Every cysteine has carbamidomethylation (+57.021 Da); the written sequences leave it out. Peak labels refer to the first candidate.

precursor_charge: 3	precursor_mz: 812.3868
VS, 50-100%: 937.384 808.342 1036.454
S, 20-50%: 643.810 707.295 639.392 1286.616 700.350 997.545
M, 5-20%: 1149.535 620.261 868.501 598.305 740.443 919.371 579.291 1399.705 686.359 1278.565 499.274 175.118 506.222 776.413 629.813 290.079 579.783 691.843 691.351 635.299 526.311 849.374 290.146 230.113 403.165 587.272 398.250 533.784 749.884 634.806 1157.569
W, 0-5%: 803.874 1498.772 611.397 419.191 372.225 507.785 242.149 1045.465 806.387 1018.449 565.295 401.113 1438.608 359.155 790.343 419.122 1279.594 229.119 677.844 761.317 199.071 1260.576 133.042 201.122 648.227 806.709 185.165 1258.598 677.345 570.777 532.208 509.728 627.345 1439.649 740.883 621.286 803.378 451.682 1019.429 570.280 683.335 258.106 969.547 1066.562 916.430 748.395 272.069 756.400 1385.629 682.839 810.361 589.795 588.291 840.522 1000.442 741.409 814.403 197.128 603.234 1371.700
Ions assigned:
- 133.04: immonium C(cam)
- 175.12: y1
- 201.12: internal VE-CO
- 229.12: internal VE
- 230.11: internal TQ
- 242.15: b2
- 258.11: internal QE
- 272.07: internal EC-H2O
- 290.08: internal EC
- 290.15: y2
- 359.16: internal TQE
- 398.25: b3
- 401.11: internal ECE-H2O
- 403.17: internal CEL
- 419.12: internal ECE
- 419.19: y3
- 499.27: b8(2+)
- 506.22: y4
- 509.73: y9-H2O(2+)
- 526.31: b4
- 532.21: internal ECEL
- 570.28: b9-H2O(2+)
- 570.78: b9-NH3(2+)
- 579.29: b9(2+)
- 603.23: y5-NH3
- 611.40: a5
- 620.26: y5
- 634.81: b10-H2O(2+)
- 635.30: b10-NH3(2+)
- 639.39: b5
- 643.81: b10(2+)
- 691.35: b11-H2O(2+)
- 691.84: b11-NH3(2+)
- 700.35: b11(2+)
- 707.30: y6
- 740.44: b6
- 740.88: b12-H2O(2+)
- 749.88: b12(2+)
- 806.39: p-H2O(3+)
- 806.71: p-NH3(3+)
- 808.34: y7
- 814.40: b13(2+)
- 868.50: b7
- 919.37: y8-H2O
- 937.38: y8
- 969.55: a8
- 997.55: b8
- 1018.45: y9-H2O
- 1019.43: y9-NH3
- 1036.45: y9
- 1149.54: y10
- 1157.57: b9
- 1260.58: y11-H2O
- 1278.57: y11
- 1286.62: b10
- 1371.70: a11
- 1399.71: b11
- 1438.61: y12
- 1498.77: b12
Possible sequences:
* LQRQITQECELVETSNSEDR (firm)
Mods: only the fixed ones | Calculated monoisotopic mass: 2434.1394 Da | Precursor error: -0.4 ppm | Residues whose order the peaks leave open: L1-Q2

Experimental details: Peptides were fragmented with HCD. No biological sample was used; the peptides were synthesised.